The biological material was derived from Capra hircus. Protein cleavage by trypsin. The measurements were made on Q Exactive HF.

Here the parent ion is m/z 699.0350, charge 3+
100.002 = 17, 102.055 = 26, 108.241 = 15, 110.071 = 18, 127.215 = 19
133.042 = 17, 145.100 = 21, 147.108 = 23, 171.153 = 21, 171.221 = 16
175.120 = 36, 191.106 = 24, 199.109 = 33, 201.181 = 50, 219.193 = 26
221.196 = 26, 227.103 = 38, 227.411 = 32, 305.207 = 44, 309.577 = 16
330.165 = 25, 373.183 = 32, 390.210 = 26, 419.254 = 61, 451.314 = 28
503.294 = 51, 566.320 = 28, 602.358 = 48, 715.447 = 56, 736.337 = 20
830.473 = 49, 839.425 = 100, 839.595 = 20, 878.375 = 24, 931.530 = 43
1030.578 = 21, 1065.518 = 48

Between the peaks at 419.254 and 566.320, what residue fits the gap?
Subtraction gives 147.066, which matches the residue mass of phenylalanine (F) (147.068).

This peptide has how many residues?
The peptide has 16 residues.

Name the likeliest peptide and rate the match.
[iTRAQ8plex]-NFGTDPEVTDLVLNTR
Estimated probability: 99%

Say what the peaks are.
m/z 175.12: y1
m/z 390.21: y3
m/z 503.29: y4
m/z 602.36: y5
m/z 715.45: y6
m/z 830.47: y7
m/z 931.53: y8
m/z 1030.58: y9
m/z 419.25: b1
m/z 566.32: b2
m/z 839.43: b5
m/z 1065.52: b7
m/z 373.18: y3-NH3
m/z 199.11: int(PE-CO)
m/z 227.10: int(PE)
m/z 330.17: int(EVT)
m/z 102.06: immonium E

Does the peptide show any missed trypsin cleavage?
None present.

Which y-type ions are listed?
y1, y3, y4, y5, y6, y7, y8 and y9.

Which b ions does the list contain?
b1, b2, b5 and b7.